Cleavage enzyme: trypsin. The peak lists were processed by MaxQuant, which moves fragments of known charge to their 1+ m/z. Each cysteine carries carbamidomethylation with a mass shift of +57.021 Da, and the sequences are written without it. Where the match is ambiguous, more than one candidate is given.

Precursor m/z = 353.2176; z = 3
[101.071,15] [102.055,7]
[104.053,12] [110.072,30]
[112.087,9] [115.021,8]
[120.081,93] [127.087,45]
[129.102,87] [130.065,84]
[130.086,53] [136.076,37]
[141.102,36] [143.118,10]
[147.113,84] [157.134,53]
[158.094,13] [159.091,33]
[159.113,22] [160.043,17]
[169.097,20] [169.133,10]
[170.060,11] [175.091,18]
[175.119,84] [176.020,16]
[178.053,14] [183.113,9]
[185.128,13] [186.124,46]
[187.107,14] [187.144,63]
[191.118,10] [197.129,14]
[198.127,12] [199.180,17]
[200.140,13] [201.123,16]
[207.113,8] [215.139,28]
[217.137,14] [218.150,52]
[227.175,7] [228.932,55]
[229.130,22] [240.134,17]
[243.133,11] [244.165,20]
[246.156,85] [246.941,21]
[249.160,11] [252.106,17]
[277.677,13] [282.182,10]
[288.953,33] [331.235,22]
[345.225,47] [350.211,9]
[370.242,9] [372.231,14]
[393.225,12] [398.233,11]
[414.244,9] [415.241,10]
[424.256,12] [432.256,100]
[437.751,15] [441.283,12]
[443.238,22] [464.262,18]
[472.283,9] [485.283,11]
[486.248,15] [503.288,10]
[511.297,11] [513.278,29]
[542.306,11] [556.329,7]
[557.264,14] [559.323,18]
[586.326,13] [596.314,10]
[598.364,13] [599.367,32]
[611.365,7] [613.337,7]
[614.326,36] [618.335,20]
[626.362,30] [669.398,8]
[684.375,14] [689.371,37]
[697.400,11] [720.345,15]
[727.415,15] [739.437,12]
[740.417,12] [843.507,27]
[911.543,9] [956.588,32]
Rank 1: TIRDQLLAK
Confidence in the match: near certain, 99%
Alternatives: nothing close
Theoretical neutral mass: 1056.6291 Da
Share of listed intensity explained: 28%
Cleavages seen: 7 of 8
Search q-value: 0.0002
Interpreted peaks: 101.071 [Q immonium]; 112.087 [R-NH3 immonium]; 129.102 [y1-H2O+]; 130.086 [y1-NH3+]; 147.113 [y1+]; 186.124 [b3++]; 187.144 [a2+]; 197.129 [b2-H2O+]; 200.140 [y2-H2O+]; 201.123 [y2-NH3+]; 215.139 [b2+]; 218.150 [y2+]; 331.235 [y3+]; 513.278 [internal IRDQ]; 596.314 [b5-H2O+]; 614.326 [b5+]; 669.398 [y6-H2O+]; 727.415 [b6+]; 843.507 [y7+]; 911.543 [b8+]; 956.588 [y8+]